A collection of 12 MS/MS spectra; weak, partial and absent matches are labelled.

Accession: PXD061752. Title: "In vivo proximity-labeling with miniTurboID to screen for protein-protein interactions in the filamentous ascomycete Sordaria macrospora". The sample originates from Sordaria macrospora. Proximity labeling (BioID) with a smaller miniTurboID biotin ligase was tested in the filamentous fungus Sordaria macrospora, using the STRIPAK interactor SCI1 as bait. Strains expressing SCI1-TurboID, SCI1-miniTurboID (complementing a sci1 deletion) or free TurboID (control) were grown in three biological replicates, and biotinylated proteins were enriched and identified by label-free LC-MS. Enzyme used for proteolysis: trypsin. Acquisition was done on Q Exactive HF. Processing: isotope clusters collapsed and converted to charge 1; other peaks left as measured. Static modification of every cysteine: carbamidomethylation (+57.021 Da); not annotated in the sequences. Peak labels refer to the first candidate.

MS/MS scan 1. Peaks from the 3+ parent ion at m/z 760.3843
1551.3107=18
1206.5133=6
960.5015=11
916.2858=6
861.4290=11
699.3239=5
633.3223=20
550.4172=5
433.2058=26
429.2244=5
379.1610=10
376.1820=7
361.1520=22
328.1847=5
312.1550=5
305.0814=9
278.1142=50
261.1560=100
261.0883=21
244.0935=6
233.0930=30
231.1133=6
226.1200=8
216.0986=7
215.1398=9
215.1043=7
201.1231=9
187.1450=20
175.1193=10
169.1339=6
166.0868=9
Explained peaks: none
Peptide call: none found

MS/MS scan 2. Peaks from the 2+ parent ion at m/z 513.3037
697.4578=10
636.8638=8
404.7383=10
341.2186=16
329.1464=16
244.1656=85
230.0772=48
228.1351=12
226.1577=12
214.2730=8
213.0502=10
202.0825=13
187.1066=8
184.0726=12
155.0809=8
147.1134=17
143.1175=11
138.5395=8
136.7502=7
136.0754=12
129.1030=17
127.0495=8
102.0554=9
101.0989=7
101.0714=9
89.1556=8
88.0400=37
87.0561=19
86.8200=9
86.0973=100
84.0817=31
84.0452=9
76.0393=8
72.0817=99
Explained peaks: 147.1134 y1 | 244.1656 y2 | 697.4578 y6 | 230.0772 b2 | 329.1464 b3 | 129.1030 y1-H2O | 213.0502 b2-NH3 | 87.0561 a1 | 202.0825 a2 | 228.1351 int(VQ) | 341.2186 int(VQL) | 72.0817 Imm-V | 84.0452 Imm-Q-NH3 | 84.0817 Imm-K-NH3 | 86.0973 Imm-L/I | 88.0400 Imm-D | 101.0714 Imm-Q
Peptide call: NDVVQLIPK
Probability: 65%

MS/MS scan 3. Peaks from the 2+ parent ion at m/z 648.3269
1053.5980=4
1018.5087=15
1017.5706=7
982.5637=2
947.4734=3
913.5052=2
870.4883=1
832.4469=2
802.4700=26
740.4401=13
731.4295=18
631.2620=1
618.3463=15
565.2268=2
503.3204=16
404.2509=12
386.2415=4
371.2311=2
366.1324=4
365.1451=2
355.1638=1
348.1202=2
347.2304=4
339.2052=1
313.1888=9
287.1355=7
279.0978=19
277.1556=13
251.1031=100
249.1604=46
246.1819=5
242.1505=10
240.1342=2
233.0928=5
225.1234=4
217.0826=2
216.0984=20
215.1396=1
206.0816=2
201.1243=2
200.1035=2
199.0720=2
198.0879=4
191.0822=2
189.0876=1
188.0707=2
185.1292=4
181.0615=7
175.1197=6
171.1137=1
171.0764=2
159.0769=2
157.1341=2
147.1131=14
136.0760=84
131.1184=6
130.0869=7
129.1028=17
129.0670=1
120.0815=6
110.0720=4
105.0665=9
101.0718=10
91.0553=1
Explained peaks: 147.1131 y1 | 246.1819 y2 | 347.2304 y3 | 404.2509 y4 | 503.3204 y5 | 618.3463 y6 | 731.4295 y7 | 802.4700 y8 | 1017.5706 y10 | 279.0978 b2 | 366.1324 b3 | 565.2268 b5 | 129.1028 y1-H2O | 130.0869 y1-NH3 | 386.2415 y4-H2O | 913.5052 y9-NH3 | 348.1202 b3-H2O | 251.1031 a2 | 157.1341 int(AI-CO) | 159.0769 int(GT) | 185.1292 int(AI) | 198.0879 int(SQ-H2O) | 200.1035 int(QA) | 201.1243 int(TV) | 216.0984 int(SQ) | 287.1355 int(SQA) | 313.1888 int(QAI) | 101.0718 Imm-Q | 136.0760 Imm-Y
Peptide call: DYSQAIDVGTVK
Probability: 98%
Mods: none; Bonds covered: 10 of 11; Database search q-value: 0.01; Source protein: Uncharacterized protein (SMACR_02856, A0A8S8ZPR3)

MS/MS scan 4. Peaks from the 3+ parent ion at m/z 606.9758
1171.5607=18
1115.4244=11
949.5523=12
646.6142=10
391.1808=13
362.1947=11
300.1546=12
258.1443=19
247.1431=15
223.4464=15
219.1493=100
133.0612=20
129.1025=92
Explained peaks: 391.1808 y3 | 247.1431 b2 | 129.1025 y1-H2O | 258.1443 y2-H2O | 219.1493 a2 | 300.1546 int(DLA)
Peptide call: FVTGDKPEDLAAAIDEK
Probability: 60%

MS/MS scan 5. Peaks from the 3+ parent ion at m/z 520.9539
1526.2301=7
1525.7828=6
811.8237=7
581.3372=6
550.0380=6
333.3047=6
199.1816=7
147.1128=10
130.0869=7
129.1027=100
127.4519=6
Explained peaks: 147.1128 y1 | 129.1027 b2^2+ | 130.0869 y1-NH3
Peptide call: KKFVFDLGVDQHK
Probability: 50%

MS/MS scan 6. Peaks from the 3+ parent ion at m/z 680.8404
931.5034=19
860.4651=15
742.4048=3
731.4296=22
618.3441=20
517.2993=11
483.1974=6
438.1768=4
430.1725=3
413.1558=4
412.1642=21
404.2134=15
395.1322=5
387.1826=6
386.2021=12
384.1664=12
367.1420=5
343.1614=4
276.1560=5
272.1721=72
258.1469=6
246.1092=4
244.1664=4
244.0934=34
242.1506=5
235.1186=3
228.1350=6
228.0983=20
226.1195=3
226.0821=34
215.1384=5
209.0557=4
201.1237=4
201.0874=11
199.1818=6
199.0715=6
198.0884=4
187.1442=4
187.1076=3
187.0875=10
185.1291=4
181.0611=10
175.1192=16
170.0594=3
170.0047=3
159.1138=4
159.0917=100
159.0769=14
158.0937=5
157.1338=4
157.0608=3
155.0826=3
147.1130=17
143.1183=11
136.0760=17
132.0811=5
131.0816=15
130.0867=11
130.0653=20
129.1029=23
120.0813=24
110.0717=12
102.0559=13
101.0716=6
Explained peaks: none
Peptide call: not identified

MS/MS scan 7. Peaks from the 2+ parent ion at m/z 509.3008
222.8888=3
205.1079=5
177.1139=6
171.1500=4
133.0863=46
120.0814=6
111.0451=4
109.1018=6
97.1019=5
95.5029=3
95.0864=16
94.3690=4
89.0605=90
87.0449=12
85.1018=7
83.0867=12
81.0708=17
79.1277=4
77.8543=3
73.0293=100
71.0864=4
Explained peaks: none
Peptide call: not identified

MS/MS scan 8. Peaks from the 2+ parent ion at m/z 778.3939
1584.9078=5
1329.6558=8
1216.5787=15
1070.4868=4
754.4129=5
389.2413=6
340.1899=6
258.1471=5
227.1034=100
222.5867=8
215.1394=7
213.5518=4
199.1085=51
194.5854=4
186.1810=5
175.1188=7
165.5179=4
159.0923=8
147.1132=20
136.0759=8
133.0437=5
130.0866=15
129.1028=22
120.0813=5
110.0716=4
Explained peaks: none
Peptide call: no peptide assigned

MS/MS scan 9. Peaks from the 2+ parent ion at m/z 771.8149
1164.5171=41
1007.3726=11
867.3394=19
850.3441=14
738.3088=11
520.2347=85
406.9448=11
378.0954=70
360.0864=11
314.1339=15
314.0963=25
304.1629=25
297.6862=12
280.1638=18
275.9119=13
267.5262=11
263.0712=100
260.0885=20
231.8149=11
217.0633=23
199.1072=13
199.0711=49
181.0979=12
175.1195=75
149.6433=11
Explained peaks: none
Peptide call: unassigned

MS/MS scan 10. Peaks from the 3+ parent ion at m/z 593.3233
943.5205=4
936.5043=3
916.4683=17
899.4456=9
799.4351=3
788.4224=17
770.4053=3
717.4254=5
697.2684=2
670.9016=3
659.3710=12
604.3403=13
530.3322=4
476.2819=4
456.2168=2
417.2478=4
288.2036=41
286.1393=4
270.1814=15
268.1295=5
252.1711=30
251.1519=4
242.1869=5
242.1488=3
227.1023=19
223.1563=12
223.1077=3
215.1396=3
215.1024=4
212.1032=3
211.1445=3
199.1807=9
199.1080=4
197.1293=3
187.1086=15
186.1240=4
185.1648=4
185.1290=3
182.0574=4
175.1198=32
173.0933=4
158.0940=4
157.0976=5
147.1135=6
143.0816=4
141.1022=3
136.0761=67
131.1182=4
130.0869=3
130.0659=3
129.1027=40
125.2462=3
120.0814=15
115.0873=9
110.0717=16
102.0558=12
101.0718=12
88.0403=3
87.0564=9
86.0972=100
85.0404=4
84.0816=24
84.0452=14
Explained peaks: 175.1198 y1 | 288.2036 y2 | 417.2478 y3 | 659.3710 y5 | 916.4683 y7 | 186.1240 b2 | 158.0940 y1-NH3 | 770.4053 y6-NH3 | 899.4456 y7-NH3 | 242.1488 int(QL) | 84.0452 Imm-E-H2O | 84.0816 Imm-K-NH3 | 86.0972 Imm-L/I | 101.0718 Imm-Q | 102.0558 Imm-E | 136.0761 Imm-Y
Peptide call: KGKYQSGLEQLEEIR
Probability: 75%

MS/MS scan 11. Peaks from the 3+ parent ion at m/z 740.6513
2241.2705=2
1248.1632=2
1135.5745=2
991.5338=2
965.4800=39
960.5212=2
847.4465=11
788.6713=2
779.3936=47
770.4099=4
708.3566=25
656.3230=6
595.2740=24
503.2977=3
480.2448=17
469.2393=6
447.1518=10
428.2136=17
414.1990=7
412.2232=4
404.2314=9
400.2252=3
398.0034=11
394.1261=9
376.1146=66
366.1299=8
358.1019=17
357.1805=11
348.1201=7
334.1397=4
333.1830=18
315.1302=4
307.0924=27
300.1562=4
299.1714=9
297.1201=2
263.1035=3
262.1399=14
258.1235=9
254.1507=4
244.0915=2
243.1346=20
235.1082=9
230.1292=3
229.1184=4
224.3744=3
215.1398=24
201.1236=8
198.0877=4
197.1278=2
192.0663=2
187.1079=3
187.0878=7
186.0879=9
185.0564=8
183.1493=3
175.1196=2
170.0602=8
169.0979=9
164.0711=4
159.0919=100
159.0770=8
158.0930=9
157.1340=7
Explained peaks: none
Peptide call: no reliable match

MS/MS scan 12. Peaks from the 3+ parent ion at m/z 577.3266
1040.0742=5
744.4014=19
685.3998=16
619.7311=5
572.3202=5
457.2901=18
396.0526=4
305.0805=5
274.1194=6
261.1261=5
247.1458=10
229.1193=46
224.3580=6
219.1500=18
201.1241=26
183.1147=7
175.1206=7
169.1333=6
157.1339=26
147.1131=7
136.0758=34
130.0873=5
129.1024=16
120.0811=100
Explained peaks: none
Peptide call: unidentified